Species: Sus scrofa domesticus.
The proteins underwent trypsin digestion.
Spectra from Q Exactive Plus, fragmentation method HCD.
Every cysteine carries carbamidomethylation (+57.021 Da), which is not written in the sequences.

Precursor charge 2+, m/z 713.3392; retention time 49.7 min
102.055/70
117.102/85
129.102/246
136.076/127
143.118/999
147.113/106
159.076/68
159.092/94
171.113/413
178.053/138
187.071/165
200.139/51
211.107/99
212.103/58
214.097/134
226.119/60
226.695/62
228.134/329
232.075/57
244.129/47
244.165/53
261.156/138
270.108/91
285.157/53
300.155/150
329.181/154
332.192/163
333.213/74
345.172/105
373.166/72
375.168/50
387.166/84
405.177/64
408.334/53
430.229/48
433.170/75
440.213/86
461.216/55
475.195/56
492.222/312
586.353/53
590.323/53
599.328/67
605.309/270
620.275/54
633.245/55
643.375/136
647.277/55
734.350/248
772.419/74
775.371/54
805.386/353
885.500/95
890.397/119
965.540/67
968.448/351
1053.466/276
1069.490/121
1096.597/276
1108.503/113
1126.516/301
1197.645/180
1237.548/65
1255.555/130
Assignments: 102.055 [imm E], 129.102 [y1-H2O], 136.076 [imm Y], 143.118 [a2], 147.113 [y1], 159.076 [internal GT], 171.113 [b2], 187.071 [internal EG], 232.075 [internal CA], 244.129 [y2-NH3], 261.156 [y2], 300.155 [b3], 332.192 [y3], 440.213 [b5-H2O], 475.195 [y4-NH3], 492.222 [y4], 605.309 [y5], 734.350 [y6], 805.386 [y7], 968.448 [y8], 1069.490 [y9], 1108.503 [y10-H2O], 1126.516 [y10], 1237.548 [y11-H2O], 1255.555 [y11]
Possible sequences:
1) GIEGTYAELCANK	0.99
Modifications: only the fixed ones
Formula: C60H96N16O22S
Error: +2.3 ppm
Intensity explained: 58%
Backbone bonds with an ion: 11 of 12
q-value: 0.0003
Neutral mass: 1424.664 Da
Residues whose order the peaks leave open: G1-I2
Probable co-eluting peptide: WWYDKGECGPK (2+), giving 244.165 [y2], 373.166 [b2], 461.216 [y4], 647.277 [y6], 775.371 [y7], 890.397 [y8], 1053.466 [y9]